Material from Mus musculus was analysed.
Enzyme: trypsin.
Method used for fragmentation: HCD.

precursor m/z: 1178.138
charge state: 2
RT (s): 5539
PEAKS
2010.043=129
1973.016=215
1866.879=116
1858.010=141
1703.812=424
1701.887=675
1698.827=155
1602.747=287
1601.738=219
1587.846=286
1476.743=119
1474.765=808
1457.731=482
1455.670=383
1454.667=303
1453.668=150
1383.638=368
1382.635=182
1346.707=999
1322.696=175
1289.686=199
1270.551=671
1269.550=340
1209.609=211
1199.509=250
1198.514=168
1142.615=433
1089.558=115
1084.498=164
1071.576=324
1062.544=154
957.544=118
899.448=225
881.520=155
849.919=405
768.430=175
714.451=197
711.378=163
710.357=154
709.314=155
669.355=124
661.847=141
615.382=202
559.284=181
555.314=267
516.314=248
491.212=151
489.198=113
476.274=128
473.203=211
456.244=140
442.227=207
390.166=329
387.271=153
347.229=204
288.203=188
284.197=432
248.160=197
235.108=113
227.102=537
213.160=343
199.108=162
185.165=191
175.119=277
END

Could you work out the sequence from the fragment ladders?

Charge 2+ and m/z 1178.138 put the neutral mass of the precursor at 2354.261 Da.

From a start of water plus a proton (19.018), the y ions read from the C-terminal end:
y1 175.119: +156.101 = R
y2 288.203: +113.084 = L/I
y3 387.271: +99.068 = V
y4 516.314: +129.043 = E
y5 615.382: +99.068 = V
y6 714.451: +99.069 = V
y8 957.544: +243.093 = a gap that fits D + Q, or E + N, or G + W (order open)
y9 1071.576: +114.032 = N
y10 1142.615: +71.039 = A
y11 1289.686: +147.071 = F
y12 1346.707: +57.021 = G
y13 1474.765: +128.058 = Q
y14 1587.846: +113.081 = L/I
y15 1701.887: +114.041 = N
y 1973.016: +271.129 = a gap that fits D + R (order open)
From the final y ion to the full peptide (MH+): 382.25 = a gap of unknown composition

In the b series, reading runs from the N-terminus and begins at a proton (1.007):
b2 213.160: +212.153 = a gap that fits L/I + V (order open)
b3 284.197: +71.037 = A
b 555.314: +271.117 = a gap that fits D + R (order open)
b 768.430: +213.116 = a gap that fits G + R, or N + V (order open)

Between the cleavages of b 284.197 and y 1973.016, by the precursor mass: 99.06 = V
Between the cleavages of b 555.314 and y 1973.016, by the precursor mass: 172.05 = a gap that fits D + G (order open)
Between the cleavages of b 555.314 and y 1701.887, by the precursor mass: 99.08 = V

From these steps alone: [212.153 Da]AV[172.05 Da]VNLQGFAN[243.093 Da]VVEVLR. I and L are not distinguished.

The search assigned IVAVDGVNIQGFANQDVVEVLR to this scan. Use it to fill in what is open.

- IV: calculated 212.152, observed 212.153
- DG: calculated 172.048, observed 172.05
- QD: calculated 243.086, observed 243.093
The whole peptide comes to 2354.259 Da, against 2354.261 measured.

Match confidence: 0.99
Fragment ions: 175.119 = y1, 185.165 = a2, 213.160 = b2, 284.197 = b3, 288.203 = y2, 387.271 = y3, 442.227 = int. QDVV, 516.314 = y4, 555.314 = b6, 615.382 = y5, 714.451 = y6, 768.430 = b8, 957.544 = y8, 1071.576 = y9, 1142.615 = y10, 1289.686 = y11, 1346.707 = y12, 1457.731 = y13-NH3, 1474.765 = y13, 1587.846 = y14, 1701.887 = y15, 1973.016 = y18
Probable second peptide in the scan: DFPEYTFAIADEEDYATEVK [z=2] - 476.274 = y4, 489.198 = b4, 1084.498 = b9, 1198.514 = y10, 1269.550 = y11, 1382.635 = y12, 1453.668 = y13